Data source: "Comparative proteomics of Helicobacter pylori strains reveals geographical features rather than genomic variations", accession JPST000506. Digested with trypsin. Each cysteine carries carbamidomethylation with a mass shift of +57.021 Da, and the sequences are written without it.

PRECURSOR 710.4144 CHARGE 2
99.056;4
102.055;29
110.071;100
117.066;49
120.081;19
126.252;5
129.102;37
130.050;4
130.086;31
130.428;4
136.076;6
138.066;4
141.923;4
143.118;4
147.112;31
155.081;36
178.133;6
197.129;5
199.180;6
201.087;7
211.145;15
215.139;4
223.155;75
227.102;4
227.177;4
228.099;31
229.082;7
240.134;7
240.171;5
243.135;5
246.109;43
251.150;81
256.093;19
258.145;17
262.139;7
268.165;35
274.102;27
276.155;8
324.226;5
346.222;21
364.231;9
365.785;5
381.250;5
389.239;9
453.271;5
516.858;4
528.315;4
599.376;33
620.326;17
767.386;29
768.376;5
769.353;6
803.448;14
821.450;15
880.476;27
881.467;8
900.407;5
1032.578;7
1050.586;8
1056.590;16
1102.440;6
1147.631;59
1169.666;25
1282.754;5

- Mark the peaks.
  147.112 y1 +K | 276.155 y2 +E | 389.239 y3 +L | 599.376 y5 +PL | 1056.590 y9 | 1169.666 y10 +L | 1282.754 y11 +L | 251.150 b2 +HL | 364.231 b3 +L | 821.450 b7 | 129.102 y1-H2O | 130.086 y1-NH3 | 258.145 y2-H2O | 346.222 b3-H2O | 803.448 b7-H2O | 223.155 a2 | 197.129 int(LT-H2O) | 199.180 int(LL-CO) | 211.145 int(PL) | 215.139 int(LT) | 227.177 int(LL) | 243.135 int(EL) | 324.226 int(PLL) | 453.271 int(PLLE) | 102.055 imm E | 110.071 imm H

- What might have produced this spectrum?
  HLLNELTPLLEK (very high)

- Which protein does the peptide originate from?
  Uncharacterized protein (EGW01_07410, A0A3N5CIB8, Helicobacter pylori), residues 130 to 141 (not unique: other genes encoding it, 3).

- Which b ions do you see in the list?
  b2, b3 and b7.